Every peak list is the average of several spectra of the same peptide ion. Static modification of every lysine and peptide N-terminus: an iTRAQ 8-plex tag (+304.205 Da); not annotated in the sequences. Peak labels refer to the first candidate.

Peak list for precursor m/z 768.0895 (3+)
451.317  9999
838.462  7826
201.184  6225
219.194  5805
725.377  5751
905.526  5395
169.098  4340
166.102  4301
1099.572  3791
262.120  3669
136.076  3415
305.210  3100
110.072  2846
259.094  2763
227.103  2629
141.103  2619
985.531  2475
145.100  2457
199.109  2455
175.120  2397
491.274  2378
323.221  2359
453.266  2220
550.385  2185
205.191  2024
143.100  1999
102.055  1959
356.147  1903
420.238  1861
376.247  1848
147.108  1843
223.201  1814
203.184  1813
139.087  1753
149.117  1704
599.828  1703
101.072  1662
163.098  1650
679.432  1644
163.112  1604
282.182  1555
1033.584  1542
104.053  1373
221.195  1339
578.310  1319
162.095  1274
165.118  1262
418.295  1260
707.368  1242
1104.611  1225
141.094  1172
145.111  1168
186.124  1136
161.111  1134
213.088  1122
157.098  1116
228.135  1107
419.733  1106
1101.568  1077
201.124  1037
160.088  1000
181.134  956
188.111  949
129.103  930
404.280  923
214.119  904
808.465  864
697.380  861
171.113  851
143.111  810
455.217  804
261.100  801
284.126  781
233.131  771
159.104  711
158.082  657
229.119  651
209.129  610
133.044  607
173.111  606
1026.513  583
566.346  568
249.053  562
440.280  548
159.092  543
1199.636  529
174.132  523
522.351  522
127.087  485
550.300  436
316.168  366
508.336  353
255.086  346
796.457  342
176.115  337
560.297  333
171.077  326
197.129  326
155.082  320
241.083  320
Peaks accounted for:
451.317 y1 +K
550.385 y2 +V
679.432 y3 +E
808.465 y4 +E
905.526 y5 +P
453.266 y5++
1033.584 y7 +GA
1104.611 y8 +A
376.247 b1 +A
491.274 b2 +D
578.310 b3 +S
725.377 b4 +F
838.462 b5 +I
985.531 b6 +F
1099.572 b7 +N
560.297 b3-H2O
707.368 b4-H2O
697.380 a4
228.135 int(VAG)
356.147 int(PEE)
455.217 int(PEEV)
102.055 imm(E)
305.210 whole tag
Top hit: ADSFIFNVAGAPEEVK
Certainty: confident
PTMs: only the fixed ones; Molecular formula: C91[13C]14H164N24[15N]2O31; Bonds covered: 14 of 15; From protein: Phosphoglycerol transferase I (mdoB, P39401); Location: 626-641; Organism: Escherichia coli

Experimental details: Species of origin: Escherichia coli. Spectra were acquired by HCD fragmentation.